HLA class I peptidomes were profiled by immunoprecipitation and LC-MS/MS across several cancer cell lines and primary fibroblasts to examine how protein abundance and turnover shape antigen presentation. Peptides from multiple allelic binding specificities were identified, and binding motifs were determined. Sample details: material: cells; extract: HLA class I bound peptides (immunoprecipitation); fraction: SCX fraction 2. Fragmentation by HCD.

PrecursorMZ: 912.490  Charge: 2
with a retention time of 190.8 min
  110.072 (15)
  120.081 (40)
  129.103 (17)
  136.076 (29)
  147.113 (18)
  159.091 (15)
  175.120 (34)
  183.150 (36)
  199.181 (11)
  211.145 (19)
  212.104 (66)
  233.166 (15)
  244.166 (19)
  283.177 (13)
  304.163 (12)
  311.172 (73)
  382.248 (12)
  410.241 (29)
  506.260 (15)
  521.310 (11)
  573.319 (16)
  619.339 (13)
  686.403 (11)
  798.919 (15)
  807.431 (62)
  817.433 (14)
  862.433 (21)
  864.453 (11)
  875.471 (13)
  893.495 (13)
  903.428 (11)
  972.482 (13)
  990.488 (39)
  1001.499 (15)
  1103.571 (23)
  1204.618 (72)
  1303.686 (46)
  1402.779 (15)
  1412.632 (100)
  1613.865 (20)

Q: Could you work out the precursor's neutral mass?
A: From (m/z − 1.00728) × 2 we get 1822.965 Da.

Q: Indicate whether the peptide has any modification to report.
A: None to report.

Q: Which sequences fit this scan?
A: PLPNVVTLQQDITTER (confidence 90%)

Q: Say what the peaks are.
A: y(1) (175.120) | a(2) (183.150) | b(2) (211.145) | PN internal (212.104) | y(2) (304.163) | PNV internal (311.172) | PNVV internal (410.241) | y(4) (506.260) | b(5) (521.310) | y(5) (619.339) | y(14)-NH3²⁺ (798.919) | y(14)²⁺ (807.431) | y(7) (862.433) | y(8)-H2O (972.482) | y(8) (990.488) | y(9) (1103.571) | y(10) (1204.618) | y(11) (1303.686) | y(14) (1613.865)

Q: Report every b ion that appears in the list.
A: b2 and b5.

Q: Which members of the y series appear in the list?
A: y1, y2, y4, y5, y7, y8, y9, y10, y11 and y14.